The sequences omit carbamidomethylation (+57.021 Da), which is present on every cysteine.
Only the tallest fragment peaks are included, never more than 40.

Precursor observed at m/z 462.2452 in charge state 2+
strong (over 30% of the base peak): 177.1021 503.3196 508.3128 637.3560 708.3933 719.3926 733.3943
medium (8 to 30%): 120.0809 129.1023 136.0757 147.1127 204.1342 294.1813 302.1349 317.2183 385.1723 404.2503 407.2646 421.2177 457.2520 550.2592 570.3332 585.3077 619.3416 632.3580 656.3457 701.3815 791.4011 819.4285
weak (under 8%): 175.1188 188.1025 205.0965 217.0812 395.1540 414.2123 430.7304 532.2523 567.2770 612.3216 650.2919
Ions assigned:
ion	m/z
y1 +K	147.1127
y2 +G	204.1342
y3 +L	317.2183
y4 +S	404.2503
y5 +V	503.3196
y6 +E	632.3580
y7 +S	719.3926
b2 +GF	205.0965
y1-H2O	129.1023
y7-H2O	701.3815
a2	177.1021
immonium F	120.0809
Plausible peptides: {"GFSEVSLGK": "99%"}
Error: -0.2 ppm
Intensity explained: 41%
Cleavages seen: 7 of 8
From protein: Uncharacterized protein (PPAR00522_LOCUS3193, A0A7S0UQX3)
Position in protein: 243-251
Observed mass: 922.476 Da

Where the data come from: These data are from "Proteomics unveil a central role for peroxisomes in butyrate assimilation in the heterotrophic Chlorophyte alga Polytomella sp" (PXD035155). Sample organism: Polytomella sp. SAG 198.80. Recorded for this sample: strain: SAG 198.80; material: cells; medium: HBP medium with butyrate (1 gC/L); time: exponential growth phase. The enzyme used for digestion was trypsin. Measured on Q Exactive HF.